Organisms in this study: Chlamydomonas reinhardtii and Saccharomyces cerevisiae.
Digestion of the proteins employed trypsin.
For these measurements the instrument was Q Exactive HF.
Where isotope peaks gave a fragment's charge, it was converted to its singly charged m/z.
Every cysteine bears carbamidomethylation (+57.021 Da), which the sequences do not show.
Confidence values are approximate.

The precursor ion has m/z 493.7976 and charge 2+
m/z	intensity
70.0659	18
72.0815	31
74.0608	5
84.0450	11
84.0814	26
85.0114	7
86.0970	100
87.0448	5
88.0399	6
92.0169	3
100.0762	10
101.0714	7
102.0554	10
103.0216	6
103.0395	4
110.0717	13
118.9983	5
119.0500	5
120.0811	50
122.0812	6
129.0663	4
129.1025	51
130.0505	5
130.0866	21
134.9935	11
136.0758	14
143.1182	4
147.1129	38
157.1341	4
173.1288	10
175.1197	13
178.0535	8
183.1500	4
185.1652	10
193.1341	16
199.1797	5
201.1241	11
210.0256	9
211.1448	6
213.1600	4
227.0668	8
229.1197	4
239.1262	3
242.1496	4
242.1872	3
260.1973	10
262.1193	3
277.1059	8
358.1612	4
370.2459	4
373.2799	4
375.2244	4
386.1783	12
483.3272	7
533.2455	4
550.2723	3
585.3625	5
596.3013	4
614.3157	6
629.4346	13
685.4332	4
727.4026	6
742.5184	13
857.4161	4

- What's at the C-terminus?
  Lysine, i.e. K.

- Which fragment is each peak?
  84.05 → imm Q-NH3
84.08 → imm K-NH3
86.10 → imm L/I
88.04 → imm D
101.07 → imm Q
102.06 → a1
129.10 → y1-H2O
130.05 → b1
130.09 → y1-NH3
147.11 → y1
227.07 → b2-H2O
242.19 → y2-H2O
260.20 → y2
358.16 → b3
370.25 → internal IKQ
373.28 → y3
483.33 → y4-H2O
596.30 → b5-H2O
614.32 → b5
629.43 → y5
727.40 → b6
742.52 → y6

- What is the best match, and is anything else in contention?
  [Acetyl]-SDIKQLLK, probable

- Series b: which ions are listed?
  b1, b3, b5 and b6.

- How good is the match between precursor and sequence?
  Theoretical m/z = 493.7977, thus error = -0.2 ppm.